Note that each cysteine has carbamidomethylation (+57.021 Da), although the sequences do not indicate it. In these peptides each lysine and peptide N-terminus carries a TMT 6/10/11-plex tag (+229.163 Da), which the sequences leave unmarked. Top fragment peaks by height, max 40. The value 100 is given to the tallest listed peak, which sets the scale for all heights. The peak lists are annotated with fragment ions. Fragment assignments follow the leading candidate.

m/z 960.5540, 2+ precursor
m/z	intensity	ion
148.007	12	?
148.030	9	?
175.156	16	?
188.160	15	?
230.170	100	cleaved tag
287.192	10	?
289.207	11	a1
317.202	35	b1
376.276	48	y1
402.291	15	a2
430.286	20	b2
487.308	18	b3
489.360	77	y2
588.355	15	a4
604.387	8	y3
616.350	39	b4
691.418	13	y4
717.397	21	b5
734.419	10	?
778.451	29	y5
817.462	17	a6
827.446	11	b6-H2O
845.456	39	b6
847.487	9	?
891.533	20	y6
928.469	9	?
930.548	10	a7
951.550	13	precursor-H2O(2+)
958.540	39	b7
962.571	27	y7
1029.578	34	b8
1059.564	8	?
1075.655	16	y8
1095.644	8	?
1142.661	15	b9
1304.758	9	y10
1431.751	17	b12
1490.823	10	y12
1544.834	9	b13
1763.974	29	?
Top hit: SLGETQLALSSDLK 99%
Modified residues: only the fixed ones
Theoretical neutral mass: 1919.0981 Da
Explained intensity: 85%
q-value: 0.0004
Source protein: Cytoskeleton-associated protein 4 (Ckap4, Q8BMK4)
Protein positions: 450-463
Taxon: Mus musculus
Observed mass: 1919.093 Da
Order not shown by the fragments: none

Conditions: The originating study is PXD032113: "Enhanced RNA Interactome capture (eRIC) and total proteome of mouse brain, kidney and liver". organism=Mus musculus. Sample details: strain: C57BL/6J; genotype: wild type. Digestion was done with trypsin. MS/MS acquired on Orbitrap Fusion Lumos.